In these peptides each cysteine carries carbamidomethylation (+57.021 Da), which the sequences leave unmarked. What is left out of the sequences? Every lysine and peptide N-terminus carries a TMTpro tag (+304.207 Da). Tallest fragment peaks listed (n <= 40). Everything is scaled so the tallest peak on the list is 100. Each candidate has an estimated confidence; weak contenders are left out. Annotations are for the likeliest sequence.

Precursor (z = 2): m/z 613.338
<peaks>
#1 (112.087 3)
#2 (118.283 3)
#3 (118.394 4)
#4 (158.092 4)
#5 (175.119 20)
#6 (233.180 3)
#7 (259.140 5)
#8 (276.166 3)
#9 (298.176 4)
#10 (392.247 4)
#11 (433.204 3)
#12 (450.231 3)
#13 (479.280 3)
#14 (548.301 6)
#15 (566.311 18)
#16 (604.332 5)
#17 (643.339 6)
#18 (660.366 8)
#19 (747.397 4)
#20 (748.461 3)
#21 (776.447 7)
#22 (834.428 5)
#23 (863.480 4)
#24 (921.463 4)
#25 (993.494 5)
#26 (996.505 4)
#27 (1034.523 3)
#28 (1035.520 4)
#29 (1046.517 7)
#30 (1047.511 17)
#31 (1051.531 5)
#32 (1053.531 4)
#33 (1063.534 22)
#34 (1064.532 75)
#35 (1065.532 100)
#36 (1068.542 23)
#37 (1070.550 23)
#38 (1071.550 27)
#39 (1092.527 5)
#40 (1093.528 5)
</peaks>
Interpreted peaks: 175.119 -> y1, 566.311 -> b3, 660.366 -> y6, 776.447 -> b5, 548.301 -> b3-H2O, 643.339 -> y6-NH3, 834.428 -> y8, 604.332 -> prec-H2O^2, 259.140 -> y2-NH3, 158.092 -> y1-NH3, 392.247 -> b1, 863.480 -> b6, 747.397 -> y7, 298.176 -> internal SPL, 450.231 -> y4, 433.204 -> y4-NH3, 479.280 -> b2, 276.166 -> y2, 112.087 -> imm(R-NH3)
Proposed sequence: SSSPLSSTR
Probability: 0.99
Mods: only the fixed ones; Theoretical neutral mass: 1224.6635 Da; Matched intensity: 25%; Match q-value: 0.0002; Protein: Endonuclease domain-containing 1 protein (ENDOD1, O94919); Residues: 301-309; Organism: Homo sapiens; Measured neutral mass: 1224.661 Da; Order not fixed by the main ion series: P4-L5

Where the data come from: Organism of origin: Homo sapiens. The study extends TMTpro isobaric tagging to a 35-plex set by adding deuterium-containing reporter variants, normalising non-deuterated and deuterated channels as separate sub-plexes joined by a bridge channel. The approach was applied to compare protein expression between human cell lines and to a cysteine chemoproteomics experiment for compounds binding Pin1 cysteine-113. Recorded for this sample: material: cells. Digested with trypsin. Fragmentation technique: HCD.